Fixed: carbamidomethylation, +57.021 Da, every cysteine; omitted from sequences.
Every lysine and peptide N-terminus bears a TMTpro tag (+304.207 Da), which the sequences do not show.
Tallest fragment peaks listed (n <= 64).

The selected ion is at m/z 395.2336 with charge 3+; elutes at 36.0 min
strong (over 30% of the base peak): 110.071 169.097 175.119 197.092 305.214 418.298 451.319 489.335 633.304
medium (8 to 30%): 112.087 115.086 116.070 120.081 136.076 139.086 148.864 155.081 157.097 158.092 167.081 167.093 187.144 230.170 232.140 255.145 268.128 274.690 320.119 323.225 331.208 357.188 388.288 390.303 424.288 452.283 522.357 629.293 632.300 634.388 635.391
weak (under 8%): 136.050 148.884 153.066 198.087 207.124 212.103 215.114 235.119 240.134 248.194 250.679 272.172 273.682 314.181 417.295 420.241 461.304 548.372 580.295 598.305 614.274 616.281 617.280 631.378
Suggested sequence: LAPGGH[Oxidation]VGR
Match confidence: 40%
Close rivals: LAP[Oxidation]GGHVGR (prob. 30%)
Fragment ions, taking the likeliest candidate: 305.214 intact tag, 110.071 imm(H), 175.119 y1+, 418.298 b1+, 489.335 b2+, 158.092 y1-NH3+, 331.208 y3+, 390.303 a1+, 232.140 y2+, 112.087 imm(R-NH3), 212.103 PGG internal, 598.305 y6+, 314.181 y3-NH3+, 215.114 y2-NH3+

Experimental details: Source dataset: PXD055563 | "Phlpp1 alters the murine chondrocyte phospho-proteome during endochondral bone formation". Organism of origin: Mus musculus. Conditions of this sample: material: chondrocytes; extract: total protein (unenriched); fraction: 06. Proteolysis: trypsin. Mass spectrometer used: Orbitrap Fusion Lumos.